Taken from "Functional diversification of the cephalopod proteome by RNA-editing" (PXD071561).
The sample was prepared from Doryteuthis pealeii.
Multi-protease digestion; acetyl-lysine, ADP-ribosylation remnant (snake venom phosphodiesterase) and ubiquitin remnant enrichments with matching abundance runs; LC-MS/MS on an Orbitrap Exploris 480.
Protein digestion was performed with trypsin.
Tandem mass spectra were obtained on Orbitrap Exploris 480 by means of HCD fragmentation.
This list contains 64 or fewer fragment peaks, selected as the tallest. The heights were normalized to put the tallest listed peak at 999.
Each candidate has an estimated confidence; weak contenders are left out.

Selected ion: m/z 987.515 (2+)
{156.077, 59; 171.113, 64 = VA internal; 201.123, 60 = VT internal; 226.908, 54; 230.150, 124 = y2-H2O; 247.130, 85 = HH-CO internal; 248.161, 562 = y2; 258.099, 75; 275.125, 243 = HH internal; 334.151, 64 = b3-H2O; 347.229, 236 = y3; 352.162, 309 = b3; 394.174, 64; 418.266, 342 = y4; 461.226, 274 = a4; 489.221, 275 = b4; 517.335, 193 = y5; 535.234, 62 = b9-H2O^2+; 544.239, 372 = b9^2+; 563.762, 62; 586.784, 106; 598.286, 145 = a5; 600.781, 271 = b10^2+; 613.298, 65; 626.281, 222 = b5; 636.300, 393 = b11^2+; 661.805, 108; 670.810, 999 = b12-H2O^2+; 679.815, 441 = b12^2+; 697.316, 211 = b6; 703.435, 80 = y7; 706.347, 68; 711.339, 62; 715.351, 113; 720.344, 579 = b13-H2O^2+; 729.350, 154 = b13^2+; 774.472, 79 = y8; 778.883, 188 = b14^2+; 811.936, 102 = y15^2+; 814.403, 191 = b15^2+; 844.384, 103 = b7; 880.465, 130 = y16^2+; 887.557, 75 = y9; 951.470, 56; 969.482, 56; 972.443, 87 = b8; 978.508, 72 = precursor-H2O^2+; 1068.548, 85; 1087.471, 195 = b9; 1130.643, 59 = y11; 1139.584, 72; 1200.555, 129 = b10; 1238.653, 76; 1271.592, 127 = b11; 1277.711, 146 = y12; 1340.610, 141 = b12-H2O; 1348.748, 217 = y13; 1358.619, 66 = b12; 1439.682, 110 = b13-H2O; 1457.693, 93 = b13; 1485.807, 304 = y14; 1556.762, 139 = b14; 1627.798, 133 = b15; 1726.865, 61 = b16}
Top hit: VDHHHAFQDIASVVAVTK
Confidence: firm
Monoisotopic mass: 1973.0119 Da
Backbone bonds with an ion: 15 of 17
Precursor neutral mass: 1973.015 Da
Order taken from the database: V1-D2, T17-K18